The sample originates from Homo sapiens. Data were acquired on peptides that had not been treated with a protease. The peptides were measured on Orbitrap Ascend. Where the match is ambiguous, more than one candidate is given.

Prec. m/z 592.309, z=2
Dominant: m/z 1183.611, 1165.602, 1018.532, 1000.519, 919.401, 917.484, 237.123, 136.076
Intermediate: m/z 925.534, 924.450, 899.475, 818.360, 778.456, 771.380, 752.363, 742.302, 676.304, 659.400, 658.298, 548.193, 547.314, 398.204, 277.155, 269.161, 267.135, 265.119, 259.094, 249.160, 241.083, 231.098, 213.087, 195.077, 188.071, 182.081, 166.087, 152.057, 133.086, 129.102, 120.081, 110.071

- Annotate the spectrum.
  166.087 -> y1 +F, 267.135 -> y2 +T, 778.456 -> y6, 925.534 -> y7 +F, 259.094 -> b2 +EE, 676.304 -> b5 +FNR, 917.484 -> b7 +LK, 1018.532 -> b8 +T, 241.083 -> b2-H2O, 658.298 -> b5-H2O, 771.380 -> b6-H2O, 899.475 -> b7-H2O, 1000.519 -> b8-H2O, 231.098 -> a2, 1183.611 -> parent, 120.081 -> imm(F)

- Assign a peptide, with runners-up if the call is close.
  EEFNRLKTF
Probability: 0.99
Could also be: none found

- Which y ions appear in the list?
  y1, y2, y6 and y7.

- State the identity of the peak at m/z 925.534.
  m/z: 925.534 | Ion: y7 | Description: the last 7 residues (FNRLKTF), charge 1+